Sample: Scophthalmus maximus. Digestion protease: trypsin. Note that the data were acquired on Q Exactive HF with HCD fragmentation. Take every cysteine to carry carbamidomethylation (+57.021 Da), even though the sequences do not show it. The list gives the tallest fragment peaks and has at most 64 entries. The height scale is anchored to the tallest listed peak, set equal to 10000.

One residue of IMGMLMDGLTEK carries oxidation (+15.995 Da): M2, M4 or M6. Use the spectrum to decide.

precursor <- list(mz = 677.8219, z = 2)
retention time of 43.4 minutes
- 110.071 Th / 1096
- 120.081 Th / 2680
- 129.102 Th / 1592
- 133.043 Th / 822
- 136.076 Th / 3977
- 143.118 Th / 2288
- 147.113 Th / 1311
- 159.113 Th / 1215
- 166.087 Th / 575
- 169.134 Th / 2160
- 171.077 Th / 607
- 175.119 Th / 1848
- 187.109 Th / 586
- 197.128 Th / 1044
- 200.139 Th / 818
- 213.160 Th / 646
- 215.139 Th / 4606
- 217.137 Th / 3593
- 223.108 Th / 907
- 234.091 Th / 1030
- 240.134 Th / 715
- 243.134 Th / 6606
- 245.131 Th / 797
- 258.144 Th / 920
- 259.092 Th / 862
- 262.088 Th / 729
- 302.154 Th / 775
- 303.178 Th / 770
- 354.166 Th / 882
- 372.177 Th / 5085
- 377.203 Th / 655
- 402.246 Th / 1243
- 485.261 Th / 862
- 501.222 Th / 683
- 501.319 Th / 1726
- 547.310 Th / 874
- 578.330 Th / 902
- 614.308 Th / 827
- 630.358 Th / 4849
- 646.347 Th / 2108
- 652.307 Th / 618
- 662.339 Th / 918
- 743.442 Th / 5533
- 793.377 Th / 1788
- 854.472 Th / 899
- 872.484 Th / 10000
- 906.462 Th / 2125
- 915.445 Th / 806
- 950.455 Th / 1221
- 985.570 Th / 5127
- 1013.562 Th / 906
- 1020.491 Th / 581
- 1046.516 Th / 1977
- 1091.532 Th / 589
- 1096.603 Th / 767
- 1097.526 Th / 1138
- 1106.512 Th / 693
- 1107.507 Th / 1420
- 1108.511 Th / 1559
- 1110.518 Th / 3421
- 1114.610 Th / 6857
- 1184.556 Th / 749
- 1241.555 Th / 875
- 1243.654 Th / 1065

Site = M4; peptide = IMGM[+15.9949]LMDGLTEK. The signal assigned to b2 at 245.131, b3 at 302.154 and y10 at 1110.518 is compatible with M4 and not with M2. M4 accounts for y7 at 793.377 and y8 at 906.462, which M6 cannot do.

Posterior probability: 99%
Fragment assignments:
| m/z | ion |
|---|---|
| 129.102 | y1-H2O |
| 147.113 | y1 |
| 217.137 | a2 |
| 245.131 | b2 |
| 258.144 | y2-H2O |
| 302.154 | b3 |
| 377.203 | y3 |
| 547.310 | y5 |
| 662.339 | y6 |
| 793.377 | y7 |
| 906.462 | y8 |
| 1046.516 | y10-CH4SO |
| 1110.518 | y10 |
| 1241.555 | y11 |